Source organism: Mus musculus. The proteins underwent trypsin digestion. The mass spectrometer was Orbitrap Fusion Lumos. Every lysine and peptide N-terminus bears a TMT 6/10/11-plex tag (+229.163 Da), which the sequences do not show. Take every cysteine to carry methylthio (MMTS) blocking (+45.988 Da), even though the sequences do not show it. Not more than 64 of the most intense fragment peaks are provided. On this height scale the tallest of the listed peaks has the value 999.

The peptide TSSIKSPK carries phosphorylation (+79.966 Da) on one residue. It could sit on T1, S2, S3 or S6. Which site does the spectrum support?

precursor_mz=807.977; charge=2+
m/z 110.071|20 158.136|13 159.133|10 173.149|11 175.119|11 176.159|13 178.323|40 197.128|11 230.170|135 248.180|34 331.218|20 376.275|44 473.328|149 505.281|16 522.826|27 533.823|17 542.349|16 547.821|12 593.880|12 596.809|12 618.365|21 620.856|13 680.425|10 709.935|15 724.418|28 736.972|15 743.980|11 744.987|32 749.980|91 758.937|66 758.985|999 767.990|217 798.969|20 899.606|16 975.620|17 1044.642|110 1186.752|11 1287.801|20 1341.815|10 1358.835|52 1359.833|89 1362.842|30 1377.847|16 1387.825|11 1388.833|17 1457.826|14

Localized to S6: TSSIKS[+79.9663]PK. Take b3 at 505.281, b4 at 618.365 and b5 at 975.620: this evidence fits S6 and not S3. Fits S6, not S2: b3 at 505.281, b4 at 618.365 and b5 at 975.620. Ion evidence (b1 at 331.218, b4 at 618.365 and b5 at 975.620) fits S6, not T1.

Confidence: 99%
Annotation:
* 230.170 = whole tag
* 331.218 = b1
* 376.275 = y1
* 473.328 = y2
* 505.281 = b3
* 522.826 = b6-98^2
* 542.349 = y3-98
* 593.880 = y7-98^2
* 618.365 = b4
* 758.985 = prec-98^2
* 798.969 = prec-18^2
* 899.606 = y4-98
* 975.620 = b5
* 1044.642 = b6-98
* 1186.752 = y7-98